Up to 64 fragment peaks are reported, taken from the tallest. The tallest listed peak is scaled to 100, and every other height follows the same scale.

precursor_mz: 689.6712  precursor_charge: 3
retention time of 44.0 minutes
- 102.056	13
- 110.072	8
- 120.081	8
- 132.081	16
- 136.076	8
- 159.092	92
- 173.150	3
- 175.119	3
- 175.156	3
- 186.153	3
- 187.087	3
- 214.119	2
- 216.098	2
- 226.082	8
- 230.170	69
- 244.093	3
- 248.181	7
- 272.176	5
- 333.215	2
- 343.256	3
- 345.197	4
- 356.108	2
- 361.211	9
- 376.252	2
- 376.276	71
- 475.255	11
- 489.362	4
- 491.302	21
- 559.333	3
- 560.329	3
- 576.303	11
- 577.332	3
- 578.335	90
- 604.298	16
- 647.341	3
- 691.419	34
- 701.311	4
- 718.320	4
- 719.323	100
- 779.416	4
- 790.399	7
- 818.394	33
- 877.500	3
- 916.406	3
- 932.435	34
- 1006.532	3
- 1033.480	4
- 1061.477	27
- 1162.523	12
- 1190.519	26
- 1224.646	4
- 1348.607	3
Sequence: (+229.16)-MNEDVNEEWISDK(+229.16) (prob. 99%)
Precursor error: -5.5 ppm
Backbone bonds with an ion: 12 of 12
Ion assignments:
- 102.056	13 imm E
- 110.072	8 n/a
- 120.081	8 n/a
- 132.081	16 n/a
- 136.076	8 n/a
- 159.092	92 imm W
- 173.150	3 n/a
- 175.119	3 n/a
- 175.156	3 n/a
- 186.153	3 n/a
- 187.087	3 n/a
- 214.119	2 int. VN
- 216.098	2 int. NE-CO
- 226.082	8 int. NE-H2O
- 230.170	69 intact tag
- 244.093	3 int. NE
- 248.181	7 n/a
- 272.176	5 n/a
- 333.215	2 a1
- 343.256	3 n/a
- 345.197	4 n/a
- 356.108	2 n/a
- 361.211	9 b1
- 376.252	2 n/a
- 376.276	71 y1
- 475.255	11 b2
- 489.362	4 n/a
- 491.302	21 y2
- 559.333	3 n/a
- 560.329	3 y3-H2O
- 576.303	11 a3
- 577.332	3 n/a
- 578.335	90 y3
- 604.298	16 b3
- 647.341	3 n/a
- 691.419	34 y4
- 701.311	4 b4-H2O
- 718.320	4 n/a
- 719.323	100 b4
- 779.416	4 n/a
- 790.399	7 a5
- 818.394	33 b5
- 877.500	3 y5
- 916.406	3 n/a
- 932.435	34 b6
- 1006.532	3 y6
- 1033.480	4 a7
- 1061.477	27 b7
- 1162.523	12 a8
- 1190.519	26 b8
- 1224.646	4 n/a
- 1348.607	3 n/a

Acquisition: Organism: Danio rerio. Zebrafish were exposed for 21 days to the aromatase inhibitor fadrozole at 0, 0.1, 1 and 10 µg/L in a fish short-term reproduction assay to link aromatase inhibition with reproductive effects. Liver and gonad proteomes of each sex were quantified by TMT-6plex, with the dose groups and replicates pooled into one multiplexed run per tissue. Sample details: material: testis; time: 21 days exposure. Enzymatic digestion was performed using trypsin. Measured on Q Exactive.